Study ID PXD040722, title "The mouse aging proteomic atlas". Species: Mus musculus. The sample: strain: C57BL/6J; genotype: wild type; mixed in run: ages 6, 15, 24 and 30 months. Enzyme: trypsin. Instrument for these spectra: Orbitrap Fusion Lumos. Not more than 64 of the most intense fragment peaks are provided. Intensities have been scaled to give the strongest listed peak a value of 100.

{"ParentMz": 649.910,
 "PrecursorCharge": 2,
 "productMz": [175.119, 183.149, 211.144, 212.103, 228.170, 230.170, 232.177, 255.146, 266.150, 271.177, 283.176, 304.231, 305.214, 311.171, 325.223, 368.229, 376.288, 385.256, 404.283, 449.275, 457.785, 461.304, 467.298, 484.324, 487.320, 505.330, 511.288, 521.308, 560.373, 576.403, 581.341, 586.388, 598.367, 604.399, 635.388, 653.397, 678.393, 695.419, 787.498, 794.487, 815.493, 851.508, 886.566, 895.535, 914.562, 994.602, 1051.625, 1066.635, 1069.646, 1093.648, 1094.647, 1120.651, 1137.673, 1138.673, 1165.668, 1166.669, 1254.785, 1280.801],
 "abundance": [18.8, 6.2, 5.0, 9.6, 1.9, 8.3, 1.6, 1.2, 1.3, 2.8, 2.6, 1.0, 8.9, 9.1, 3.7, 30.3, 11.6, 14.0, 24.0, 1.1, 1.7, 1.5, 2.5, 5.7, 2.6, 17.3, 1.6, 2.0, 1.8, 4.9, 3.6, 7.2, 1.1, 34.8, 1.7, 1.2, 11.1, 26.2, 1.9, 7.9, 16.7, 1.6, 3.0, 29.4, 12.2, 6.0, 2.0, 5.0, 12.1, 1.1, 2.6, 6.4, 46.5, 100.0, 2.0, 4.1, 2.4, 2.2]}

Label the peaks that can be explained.
y1 +R (175.119); y3 +PI (385.256); y4 +V (484.324); y5 +N (598.367); y6 +P (695.419); y7 +V (794.487); y8 +T (895.535); b1 +[TMTpro]-V (404.283); b2 +T (505.330); b3 +V (604.399); b5 +PN (815.493); b6 +V (914.562); y2-NH3 (271.177); y3-NH3 (368.229); y4-NH3 (467.298); y5-NH3 (581.341); y6-NH3 (678.393); b2-H2O (487.320); b3-H2O (586.388); a1 (376.288); a3 (576.403); a5 (787.498); a6 (886.566); int PI-CO (183.149); int PI (211.144); int PN (212.103); int VPN (311.171); int PNVPI (521.308); cleaved tag (305.214)

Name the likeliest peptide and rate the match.
[TMTpro]-VTVPNVPIR (prob. 0.99)

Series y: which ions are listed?
y1, y3, y4, y5, y6, y7 and y8.

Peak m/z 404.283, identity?
Assignment for m/z 404.283: b1, i.e. the first residue (V), charge 1+.

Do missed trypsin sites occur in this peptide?
There are none.